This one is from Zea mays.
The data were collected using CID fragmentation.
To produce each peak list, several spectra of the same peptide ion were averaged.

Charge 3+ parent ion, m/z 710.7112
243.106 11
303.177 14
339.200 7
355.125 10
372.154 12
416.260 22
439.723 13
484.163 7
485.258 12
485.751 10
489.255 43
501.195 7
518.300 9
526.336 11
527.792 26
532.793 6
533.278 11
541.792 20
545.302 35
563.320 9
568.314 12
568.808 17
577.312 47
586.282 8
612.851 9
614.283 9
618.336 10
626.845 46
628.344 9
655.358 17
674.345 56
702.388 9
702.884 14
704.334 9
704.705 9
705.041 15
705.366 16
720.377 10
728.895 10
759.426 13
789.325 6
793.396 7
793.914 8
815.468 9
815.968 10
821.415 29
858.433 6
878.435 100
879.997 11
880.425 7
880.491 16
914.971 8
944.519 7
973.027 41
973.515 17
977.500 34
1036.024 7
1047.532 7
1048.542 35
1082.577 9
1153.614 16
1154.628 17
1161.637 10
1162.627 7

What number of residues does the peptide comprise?
Its length is 19 residues.

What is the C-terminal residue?
The residue is arginine (R).

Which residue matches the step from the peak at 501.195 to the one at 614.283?
Gap of 113.088 observed, consistent with residue mass 113.084 for leucine or isoleucine (L/I).

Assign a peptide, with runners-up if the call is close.
ANGEELLNKLAVGFEELQR [almost certain]

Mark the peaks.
[(878.44, "y7"), (674.35, "y5"), (577.31, "b11²⁺"), (626.85, "b12²⁺"), (489.26, "y8²⁺"), (973.03, "y17²⁺"), (545.30, "y4"), (1048.54, "y9"), (977.50, "y8"), (821.42, "y6"), (416.26, "y3"), (541.79, "b10²⁺"), (655.36, "b13²⁺"), (1154.63, "b11 isotope"), (973.52, "y17²⁺ isotope"), (568.81, "b11-NH3²⁺"), (705.37, "prec-NH3³⁺ isotope"), (880.49, "y15²⁺ isotope"), (1153.61, "b11"), (705.04, "prec-NH3³⁺"), (702.88, "y12²⁺ isotope"), (303.18, "y2"), (439.72, "y7²⁺"), (485.26, "b9²⁺"), (568.31, "b11-H2O²⁺"), (372.15, "b4"), (243.11, "b3"), (880.00, "y15²⁺"), (533.28, "b10-NH3²⁺"), (618.34, "b12-NH3²⁺"), (720.38, "b14-NH3²⁺"), (815.97, "y14²⁺ isotope"), (355.13, "b4-NH3"), (1161.64, "y10"), (485.75, "b9²⁺ isotope"), (728.90, "b14²⁺"), (815.47, "y14²⁺"), (614.28, "b6"), (1082.58, "b10"), (704.71, "prec-H2O³⁺"), (702.39, "y12²⁺"), (586.28, "a6"), (944.52, "y16²⁺"), (501.20, "b5"), (1162.63, "y10 isotope"), (484.16, "b5-NH3"), (793.40, "b15²⁺"), (532.79, "b10-H2O²⁺")]